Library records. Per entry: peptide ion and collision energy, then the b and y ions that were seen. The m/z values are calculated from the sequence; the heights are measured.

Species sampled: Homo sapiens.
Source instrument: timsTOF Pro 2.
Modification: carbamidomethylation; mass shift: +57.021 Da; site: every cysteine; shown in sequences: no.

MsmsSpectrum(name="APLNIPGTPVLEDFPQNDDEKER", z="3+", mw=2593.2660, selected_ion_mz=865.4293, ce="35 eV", mz=[1392.6027,1317.7048,1277.5757,1157.0533,1130.5072,1100.0319,1073.6354,1043.4899,1033.4545,994.9634,960.5513,915.9288,905.3959,861.4829,764.4301,676.3260,639.2914,606.3610,565.7573,509.3082,396.2242,282.1812], intensity=[155,145,266,401,283,424,184,999,184,115,568,384,135,145,299,309,345,276,480,680,588,289], ann=["y11+","b13+","y10+","y20++","y9+","y19++","b11+","y18++","y8+","y17++","b10+","y15++","y7+","b9+","b8+","y5+","y10++","b6+","y9++","b5+","b4+","b3+"])

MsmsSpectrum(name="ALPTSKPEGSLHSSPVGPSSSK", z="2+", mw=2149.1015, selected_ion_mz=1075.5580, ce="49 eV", mz=[1326.6648,1269.6433,932.4683,845.4363,758.4043,562.2831,470.2609], intensity=[676,180,541,894,999,488,879], ann=["y14+","y13+","y10+","y9+","y8+","y6+","b5+"])

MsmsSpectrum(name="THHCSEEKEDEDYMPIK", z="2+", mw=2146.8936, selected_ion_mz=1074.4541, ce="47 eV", mz=[1009.4156,536.2034,488.2901,376.1728,357.2496], intensity=[137,999,831,938,991], ann=["b8+","b4+","y4+","b3+","y3+"])

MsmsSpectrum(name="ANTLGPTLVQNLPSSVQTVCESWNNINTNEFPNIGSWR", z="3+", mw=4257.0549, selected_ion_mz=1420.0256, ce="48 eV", mz=[1518.6989,1434.6760,1269.5769,1222.6790,1219.5854,1169.5189,1105.5425,1089.5035,995.5520,981.4663,976.4999,867.4935,829.4315,768.4250,732.3787,655.3409,618.3358,505.2518,457.2405,400.2191,361.1983,287.1350], intensity=[477,592,331,509,821,713,280,496,413,585,592,541,999,477,439,859,394,458,674,661,509,592], ann=["y26++","y12+","y21++","b12+","y10+","y19++","y9+","y18++","b10+","y16++","y8+","b9+","y7+","b8+","y6+","b7+","y5+","y4+","b5+","b4+","y2+","b3+"])